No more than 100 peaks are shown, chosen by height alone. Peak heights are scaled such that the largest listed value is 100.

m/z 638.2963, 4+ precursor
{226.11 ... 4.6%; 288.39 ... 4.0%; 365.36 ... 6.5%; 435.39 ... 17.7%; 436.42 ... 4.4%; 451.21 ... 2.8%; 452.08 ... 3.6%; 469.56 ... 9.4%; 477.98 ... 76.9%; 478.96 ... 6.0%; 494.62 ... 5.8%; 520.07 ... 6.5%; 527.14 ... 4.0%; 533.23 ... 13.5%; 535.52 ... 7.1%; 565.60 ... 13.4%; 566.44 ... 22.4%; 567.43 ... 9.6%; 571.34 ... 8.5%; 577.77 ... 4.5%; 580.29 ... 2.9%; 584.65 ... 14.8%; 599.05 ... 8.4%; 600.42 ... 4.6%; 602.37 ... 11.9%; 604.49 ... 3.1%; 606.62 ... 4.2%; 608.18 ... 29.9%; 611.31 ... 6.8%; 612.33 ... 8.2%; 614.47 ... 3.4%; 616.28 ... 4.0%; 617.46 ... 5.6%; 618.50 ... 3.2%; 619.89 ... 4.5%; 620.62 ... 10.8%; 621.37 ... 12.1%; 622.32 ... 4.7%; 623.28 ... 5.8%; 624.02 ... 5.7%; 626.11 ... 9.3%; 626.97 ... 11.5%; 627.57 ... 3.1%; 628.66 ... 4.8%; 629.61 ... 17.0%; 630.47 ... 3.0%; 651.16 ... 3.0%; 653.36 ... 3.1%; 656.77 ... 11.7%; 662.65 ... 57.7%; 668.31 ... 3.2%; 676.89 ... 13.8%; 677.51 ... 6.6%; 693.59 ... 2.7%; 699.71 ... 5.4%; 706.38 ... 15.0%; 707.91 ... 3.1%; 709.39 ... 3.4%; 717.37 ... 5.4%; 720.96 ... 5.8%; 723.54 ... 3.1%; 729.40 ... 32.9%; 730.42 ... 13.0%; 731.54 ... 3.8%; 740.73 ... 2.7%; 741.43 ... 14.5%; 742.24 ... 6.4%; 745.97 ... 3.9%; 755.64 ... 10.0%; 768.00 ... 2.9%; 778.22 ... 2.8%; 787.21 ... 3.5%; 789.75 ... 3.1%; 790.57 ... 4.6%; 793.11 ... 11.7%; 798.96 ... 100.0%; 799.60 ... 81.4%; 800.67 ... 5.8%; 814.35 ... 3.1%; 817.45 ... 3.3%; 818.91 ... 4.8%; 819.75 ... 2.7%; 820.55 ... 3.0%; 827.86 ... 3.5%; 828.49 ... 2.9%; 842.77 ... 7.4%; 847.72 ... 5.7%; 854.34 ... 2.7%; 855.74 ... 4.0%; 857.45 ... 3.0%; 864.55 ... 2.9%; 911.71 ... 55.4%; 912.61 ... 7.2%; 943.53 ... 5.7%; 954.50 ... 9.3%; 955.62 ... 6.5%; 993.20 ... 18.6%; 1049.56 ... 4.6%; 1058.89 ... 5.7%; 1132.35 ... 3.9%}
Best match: M[Oxidation]KDFGDKVTEGQEDPQYMFLR
Reliability: very high, 99%
Calculated monoisotopic mass: 2549.1567 Da
Precursor mass error: -0.2 ppm
Matched intensity: 54%
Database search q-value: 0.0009
Precursor neutral mass: 2549.156 Da
Annotation: 798.96 b14^2+, 477.98 y7^2+, 662.65 b17^3+, 911.71 b16^2+, 729.40 y5, 608.18 b16^3+, 566.44 y4, 993.20 b17^2+, 435.39 y3, 706.38 b18^3+, 584.65 b10^2+, 741.43 b13^2+, 676.89 b12^2+, 533.23 b14^3+, 565.60 b15^3+, 730.42 y5 iso1, 793.11 b20^3+, 567.43 y4 iso1, 469.56 b8^2+, 954.50 y7, 955.62 y7 iso1, 436.42 y3 iso1, 288.39 y2

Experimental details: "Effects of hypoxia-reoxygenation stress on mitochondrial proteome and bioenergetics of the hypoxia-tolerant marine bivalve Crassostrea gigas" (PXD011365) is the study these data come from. Source organism: Magallana gigas. Enzyme: trypsin. The peptide ions were fragmented by CID. Fragments were measured at unit resolution, so match them within 0.5 m/z.